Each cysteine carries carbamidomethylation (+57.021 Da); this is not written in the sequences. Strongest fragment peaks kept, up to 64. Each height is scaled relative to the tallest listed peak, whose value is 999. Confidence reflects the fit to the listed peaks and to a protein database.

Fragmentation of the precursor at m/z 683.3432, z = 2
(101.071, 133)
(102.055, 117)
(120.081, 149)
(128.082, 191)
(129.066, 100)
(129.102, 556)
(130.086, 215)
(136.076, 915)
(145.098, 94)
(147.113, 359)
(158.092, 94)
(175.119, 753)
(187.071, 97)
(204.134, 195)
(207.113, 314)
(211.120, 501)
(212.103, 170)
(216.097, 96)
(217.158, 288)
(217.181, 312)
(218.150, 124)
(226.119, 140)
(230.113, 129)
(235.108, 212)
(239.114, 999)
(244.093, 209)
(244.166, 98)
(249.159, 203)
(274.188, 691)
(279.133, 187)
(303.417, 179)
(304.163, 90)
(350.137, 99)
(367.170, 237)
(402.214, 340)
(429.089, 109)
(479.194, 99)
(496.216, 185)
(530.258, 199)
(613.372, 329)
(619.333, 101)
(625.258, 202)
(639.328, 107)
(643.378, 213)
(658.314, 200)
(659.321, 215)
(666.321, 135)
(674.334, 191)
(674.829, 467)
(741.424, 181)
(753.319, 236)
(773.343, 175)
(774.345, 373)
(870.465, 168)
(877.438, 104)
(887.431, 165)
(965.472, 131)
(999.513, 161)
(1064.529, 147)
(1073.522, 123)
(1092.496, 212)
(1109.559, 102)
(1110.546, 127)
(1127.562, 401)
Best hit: no confident match

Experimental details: Enzymatic digestion was performed using trypsin. Acquired with HCD fragmentation.